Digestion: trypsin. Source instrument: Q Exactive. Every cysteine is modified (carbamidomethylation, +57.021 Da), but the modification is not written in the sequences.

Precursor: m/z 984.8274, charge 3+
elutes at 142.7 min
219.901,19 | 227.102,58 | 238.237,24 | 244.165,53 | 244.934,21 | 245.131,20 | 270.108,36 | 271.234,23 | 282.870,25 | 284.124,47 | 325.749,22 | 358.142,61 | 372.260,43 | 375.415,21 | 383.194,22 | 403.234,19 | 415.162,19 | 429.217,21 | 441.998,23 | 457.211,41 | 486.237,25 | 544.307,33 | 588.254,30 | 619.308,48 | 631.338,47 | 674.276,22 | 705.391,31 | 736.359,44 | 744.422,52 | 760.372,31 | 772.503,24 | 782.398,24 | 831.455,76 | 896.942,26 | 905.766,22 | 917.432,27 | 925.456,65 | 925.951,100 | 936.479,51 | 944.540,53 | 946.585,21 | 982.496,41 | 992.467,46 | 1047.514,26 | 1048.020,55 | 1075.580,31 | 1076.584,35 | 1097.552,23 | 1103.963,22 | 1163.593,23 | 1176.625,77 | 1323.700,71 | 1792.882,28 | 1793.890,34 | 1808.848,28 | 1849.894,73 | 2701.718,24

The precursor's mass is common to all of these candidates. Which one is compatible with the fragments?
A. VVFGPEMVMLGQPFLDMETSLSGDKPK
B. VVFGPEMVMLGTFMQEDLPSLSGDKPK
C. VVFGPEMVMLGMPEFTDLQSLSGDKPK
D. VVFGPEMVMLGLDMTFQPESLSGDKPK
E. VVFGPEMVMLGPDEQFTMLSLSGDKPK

(E)
b and y ions with a match: 13 for A, 13 for B, 13 for C, 13 for D and 17 for E.

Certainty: near certain, 99%
Ion assignments: 244.165: y2, 270.108: int. GPD, 284.124: int. GPE, 358.142: int. PEM, 372.260: y3, 383.194: int. LGPD, 403.234: b4, 415.162: int. GPEM, 457.211: int. PEMV, 544.307: y5, 588.254: int. PEMVM, 631.338: y6, 744.422: y7, 760.372: b7, 831.455: y8, 896.942: y16^2, 925.456: y17^2, 925.951: y17^2 iso1, 944.540: y9, 1047.514: y19^2, 1048.020: y19^2 iso1, 1075.580: y10, 1076.584: y10 iso1, 1176.625: y11, 1323.700: y12, 1792.882: y16, 1793.890: y16 iso1, 1849.894: y17